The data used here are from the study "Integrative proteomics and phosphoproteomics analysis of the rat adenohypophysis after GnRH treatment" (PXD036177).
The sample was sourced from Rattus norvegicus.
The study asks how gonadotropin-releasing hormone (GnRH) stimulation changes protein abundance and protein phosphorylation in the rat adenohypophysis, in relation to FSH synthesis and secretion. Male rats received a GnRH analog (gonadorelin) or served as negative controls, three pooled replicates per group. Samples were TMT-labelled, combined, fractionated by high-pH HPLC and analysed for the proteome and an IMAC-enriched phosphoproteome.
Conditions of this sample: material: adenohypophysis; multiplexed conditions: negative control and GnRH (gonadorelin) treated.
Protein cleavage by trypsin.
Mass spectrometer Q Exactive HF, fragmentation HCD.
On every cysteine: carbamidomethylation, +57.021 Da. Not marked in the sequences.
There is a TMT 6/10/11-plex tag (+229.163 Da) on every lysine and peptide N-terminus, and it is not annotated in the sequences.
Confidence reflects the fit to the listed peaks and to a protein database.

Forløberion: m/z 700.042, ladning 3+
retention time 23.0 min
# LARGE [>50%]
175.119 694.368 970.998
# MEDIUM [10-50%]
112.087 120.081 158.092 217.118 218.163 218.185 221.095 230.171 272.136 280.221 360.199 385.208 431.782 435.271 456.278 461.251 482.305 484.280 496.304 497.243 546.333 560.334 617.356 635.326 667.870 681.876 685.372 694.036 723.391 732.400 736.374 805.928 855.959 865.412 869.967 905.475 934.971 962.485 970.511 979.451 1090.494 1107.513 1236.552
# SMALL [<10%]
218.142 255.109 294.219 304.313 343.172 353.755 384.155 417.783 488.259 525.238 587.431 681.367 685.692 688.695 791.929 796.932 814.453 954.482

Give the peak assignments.
112.087 = imm R-NH3, 120.081 = imm F, 158.092 = y1-NH3, 175.119 = y1, 230.171 = cleaved tag, 272.136 = y2-NH3, 294.219 = b1^2, 343.172 = y3-NH3, 360.199 = y3, 431.782 = b3^2, 488.259 = y4, 496.304 = b4^2, 560.334 = b5^2, 587.431 = b1, 617.356 = b6^2, 635.326 = y5, 681.876 = b7^2, 694.036 = precursor-H2O^3, 694.368 = precursor-NH3^3, 723.391 = b8-H2O^2, 732.400 = b8^2, 736.374 = y6, 796.932 = b9-H2O^2, 805.928 = b9^2, 865.412 = y7, 869.967 = b10^2, 905.475 = b11^2, 979.451 = y8, 1090.494 = y9-NH3, 1107.513 = y9, 1236.552 = y10

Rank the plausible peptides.
KFQEQNETFQANR - 99%

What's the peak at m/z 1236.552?
The signal at m/z 1236.552 corresponds to y10, namely the last 10 residues (EQNETFQANR), charge 1+.

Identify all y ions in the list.
y1, y3, y4, y5, y6, y7, y8, y9 and y10.

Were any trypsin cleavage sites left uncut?
Missed cleavages: 1; C-terminal to K1.

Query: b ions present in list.
b1, b3, b4, b5, b6, b7, b8, b9, b10 and b11.